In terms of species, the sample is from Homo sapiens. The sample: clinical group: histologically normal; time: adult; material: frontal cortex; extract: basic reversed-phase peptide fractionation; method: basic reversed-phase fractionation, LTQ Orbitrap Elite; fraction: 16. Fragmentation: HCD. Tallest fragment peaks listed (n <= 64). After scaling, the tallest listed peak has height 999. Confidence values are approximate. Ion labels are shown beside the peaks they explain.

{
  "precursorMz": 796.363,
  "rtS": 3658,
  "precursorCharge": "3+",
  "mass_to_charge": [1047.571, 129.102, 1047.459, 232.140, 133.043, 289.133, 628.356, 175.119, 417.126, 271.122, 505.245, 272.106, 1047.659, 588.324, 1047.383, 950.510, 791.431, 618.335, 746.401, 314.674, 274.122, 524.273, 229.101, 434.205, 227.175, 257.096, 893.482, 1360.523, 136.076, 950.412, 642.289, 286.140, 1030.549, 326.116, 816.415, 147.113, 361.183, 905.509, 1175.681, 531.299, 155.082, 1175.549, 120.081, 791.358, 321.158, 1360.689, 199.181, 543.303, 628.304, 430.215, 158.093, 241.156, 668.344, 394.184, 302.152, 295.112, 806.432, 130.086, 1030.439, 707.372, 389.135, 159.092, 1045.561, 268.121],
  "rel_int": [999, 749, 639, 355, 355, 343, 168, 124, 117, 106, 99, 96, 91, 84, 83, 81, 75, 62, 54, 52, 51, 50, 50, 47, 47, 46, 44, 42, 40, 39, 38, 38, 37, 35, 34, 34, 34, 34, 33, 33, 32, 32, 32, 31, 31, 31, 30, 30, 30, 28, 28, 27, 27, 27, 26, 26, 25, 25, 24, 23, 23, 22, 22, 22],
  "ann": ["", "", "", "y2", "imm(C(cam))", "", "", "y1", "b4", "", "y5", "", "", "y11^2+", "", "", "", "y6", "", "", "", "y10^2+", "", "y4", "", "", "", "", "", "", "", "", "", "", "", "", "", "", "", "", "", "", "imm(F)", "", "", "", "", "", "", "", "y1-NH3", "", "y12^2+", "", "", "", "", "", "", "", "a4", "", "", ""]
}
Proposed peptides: {"N[Deamidated]EDGSFKC[Carbamidomethyl]IC[Carbamidomethyl]KPGFQLASDGR": "strong, 90%"}
Mods: deamidation on N1, carbamidomethylation on C8 and carbamidomethylation on C10
Chemical formula: C100H155N29O35S2
Matched intensity: 23%
Cleavages seen: 9 of 20
Protein: Fibrillin-1 (FBN1, P35555)
Protein positions: 589-609
Protein's organism: Homo sapiens